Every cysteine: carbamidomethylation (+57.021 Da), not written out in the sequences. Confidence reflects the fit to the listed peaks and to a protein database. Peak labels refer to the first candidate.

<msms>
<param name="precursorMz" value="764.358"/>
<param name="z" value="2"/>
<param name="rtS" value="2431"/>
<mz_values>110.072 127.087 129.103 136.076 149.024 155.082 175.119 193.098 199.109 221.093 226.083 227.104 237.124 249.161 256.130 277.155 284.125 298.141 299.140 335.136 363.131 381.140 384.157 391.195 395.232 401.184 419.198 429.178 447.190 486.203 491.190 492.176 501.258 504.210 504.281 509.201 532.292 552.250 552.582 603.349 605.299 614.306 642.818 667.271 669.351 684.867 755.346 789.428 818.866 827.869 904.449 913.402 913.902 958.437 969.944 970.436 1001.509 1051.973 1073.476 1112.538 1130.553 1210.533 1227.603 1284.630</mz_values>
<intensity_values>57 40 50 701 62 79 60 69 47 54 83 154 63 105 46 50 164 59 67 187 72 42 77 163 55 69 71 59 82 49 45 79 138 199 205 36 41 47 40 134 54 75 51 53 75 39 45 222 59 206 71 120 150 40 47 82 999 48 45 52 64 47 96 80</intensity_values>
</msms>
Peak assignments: 175.119 y1; 391.195 y3; 504.281 y4; 603.349 y5; 789.428 y6; 904.449 y7; 1001.509 y8; 501.258 y8²⁺; 1130.553 y9; 1227.603 y10; 614.306 y10²⁺; 1284.630 y11; 642.818 y11²⁺; 1112.538 y9-H2O; 605.299 y10-H2O²⁺; 226.083 b2-H2O; 381.140 b4-NH3; 509.201 b5-H2O; 284.125 GPE internal; 401.184 DWV internal
Putative peptide: ENGPEPDWVLSER
P(correct): 99%
PTMs: none; Molecular formula: C66H98N18O24; Calculated mass: 1526.7001 Da; Matched intensity: 43%; Bonds covered: 10 of 12; From protein: Reticulocalbin-1 (RCN1, Q15293); Precursor neutral mass: 1526.701 Da; Order not fixed by the main ion series: E1-N2, S11-E12

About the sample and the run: The sample material stems from Homo sapiens. Fragmentation method: HCD.